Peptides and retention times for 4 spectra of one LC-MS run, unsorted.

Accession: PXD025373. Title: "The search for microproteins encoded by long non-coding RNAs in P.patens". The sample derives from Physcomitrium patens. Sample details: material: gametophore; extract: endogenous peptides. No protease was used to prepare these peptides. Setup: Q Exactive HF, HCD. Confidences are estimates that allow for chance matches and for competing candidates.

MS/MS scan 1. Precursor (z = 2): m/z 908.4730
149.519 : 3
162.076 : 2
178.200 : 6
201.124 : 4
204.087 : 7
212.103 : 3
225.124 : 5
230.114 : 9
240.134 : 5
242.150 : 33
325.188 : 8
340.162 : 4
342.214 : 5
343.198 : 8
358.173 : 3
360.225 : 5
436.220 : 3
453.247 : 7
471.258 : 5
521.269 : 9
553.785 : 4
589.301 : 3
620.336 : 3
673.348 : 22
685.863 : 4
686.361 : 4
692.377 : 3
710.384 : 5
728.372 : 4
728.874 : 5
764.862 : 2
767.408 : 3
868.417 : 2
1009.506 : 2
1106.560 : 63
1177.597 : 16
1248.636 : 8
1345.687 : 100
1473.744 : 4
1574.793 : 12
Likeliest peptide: IQTQPAAPNQFVGTTSR (confident)
What each peak is: 212.103: int. PN | 225.124: b2-NH3+ | 230.114: int. QT | 240.134: int. PAA | 242.150: b2+ | 325.188: b3-H2O+ | 340.162: int. PNQ | 343.198: b3+ | 358.173: int. QTQ | 453.247: b4-H2O+ | 471.258: b4+ | 521.269: y5+ | 553.785: y10++ | 589.301: y11++ | 620.336: y6+ | 673.348: y13++ | 692.377: b7-H2O+ | 710.384: b7+ | 728.372: y14-H2O++ | 728.874: y14-H2O++ 13C | 767.408: y7+ | 1009.506: y9+ | 1106.560: y10+ | 1177.597: y11+ | 1248.636: y12+ | 1345.687: y13+ | 1473.744: y14+ | 1574.793: y15+
RT: 32.5 min

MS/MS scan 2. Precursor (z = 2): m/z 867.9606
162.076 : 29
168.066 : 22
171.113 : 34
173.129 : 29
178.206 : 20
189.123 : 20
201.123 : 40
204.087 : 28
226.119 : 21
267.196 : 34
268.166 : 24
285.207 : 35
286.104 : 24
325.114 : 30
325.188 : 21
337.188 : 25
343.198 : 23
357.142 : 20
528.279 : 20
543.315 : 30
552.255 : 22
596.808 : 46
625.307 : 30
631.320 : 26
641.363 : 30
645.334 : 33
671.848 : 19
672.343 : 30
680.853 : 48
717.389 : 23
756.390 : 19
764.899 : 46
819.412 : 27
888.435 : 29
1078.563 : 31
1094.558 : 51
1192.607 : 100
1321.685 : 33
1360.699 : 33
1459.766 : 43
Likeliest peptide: VAATANISGGHVNPAVSLG (confident)
What each peak is: 171.113: b2+ | 173.129: int. IS-CO | 189.123: y2+ | 201.123: int. IS | 268.166: int. PAV | 325.188: b4-H2O+ | 343.198: b4+ | 528.279: b6+ | 543.315: y6+ | 596.808: b13++ | 641.363: b7+ | 645.334: b14++ | 671.848: b15-H2O++ | 672.343: b15-NH3++ | 680.853: b15++ | 764.899: b17-H2O++ | 1078.563: b12+ | 1094.558: y12+ | 1192.607: b13+ | 1321.685: y14+ | 1360.699: b15+ | 1459.766: b16+
RT: 42.6 min

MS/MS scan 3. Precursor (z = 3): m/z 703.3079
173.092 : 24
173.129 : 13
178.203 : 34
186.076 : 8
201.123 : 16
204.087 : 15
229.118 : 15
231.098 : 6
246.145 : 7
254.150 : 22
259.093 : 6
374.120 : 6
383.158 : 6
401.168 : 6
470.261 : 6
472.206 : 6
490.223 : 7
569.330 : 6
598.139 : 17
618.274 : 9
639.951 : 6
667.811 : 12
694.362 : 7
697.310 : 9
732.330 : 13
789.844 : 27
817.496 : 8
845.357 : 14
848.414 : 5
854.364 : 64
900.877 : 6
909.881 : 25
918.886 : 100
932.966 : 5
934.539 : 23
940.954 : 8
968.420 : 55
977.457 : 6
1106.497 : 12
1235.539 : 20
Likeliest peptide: ATVEEDEVEEETEKDRAE (confident)
What each peak is: 173.092: b2+ | 173.129: int. TV-CO | 201.123: int. TV | 229.118: int. VE | 231.098: int. ET | 254.150: b3-H2O+ | 259.093: int. EE | 374.120: int. EED | 490.223: y4+ | 618.274: y10++ | 667.811: y11++ | 697.310: precursor-H2O+++ | 732.330: y12++ | 789.844: y13++ | 845.357: y14-H2O++ | 848.414: y7+ | 854.364: y14++ | 909.881: y15-H2O++ | 918.886: y15++ | 968.420: y16++ | 977.457: y8+ | 1106.497: y9+ | 1235.539: y10+
RT: 26.7 min

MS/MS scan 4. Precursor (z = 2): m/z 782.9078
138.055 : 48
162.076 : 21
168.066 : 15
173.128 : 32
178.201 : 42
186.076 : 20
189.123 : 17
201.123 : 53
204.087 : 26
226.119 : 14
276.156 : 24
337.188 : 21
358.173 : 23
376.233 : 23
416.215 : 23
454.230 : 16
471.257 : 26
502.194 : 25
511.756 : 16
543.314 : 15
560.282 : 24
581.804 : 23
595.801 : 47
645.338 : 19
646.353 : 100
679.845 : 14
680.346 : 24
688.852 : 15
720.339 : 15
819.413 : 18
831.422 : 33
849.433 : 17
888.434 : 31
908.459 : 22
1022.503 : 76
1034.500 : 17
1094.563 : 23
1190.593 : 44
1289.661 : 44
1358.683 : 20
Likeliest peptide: ATANISGGHVNPAVSLG (confident)
What each peak is: 173.128: int. IS-CO | 189.123: y2+ | 201.123: int. IS | 226.119: b3-H2O+ | 276.156: y3+ | 358.173: b4+ | 454.230: b5-NH3+ | 471.257: b5+ | 511.756: b11++ | 543.314: y6+ | 560.282: b12++ | 595.801: b13++ | 645.338: b14++ | 679.845: b15-H2O++ | 680.346: b15-H2O++ 13C | 688.852: b15++ | 908.459: b10+ | 1022.503: b11+ | 1094.563: y12+ | 1190.593: b13+ | 1289.661: b14+ | 1358.683: b15-H2O+
RT: 37.6 min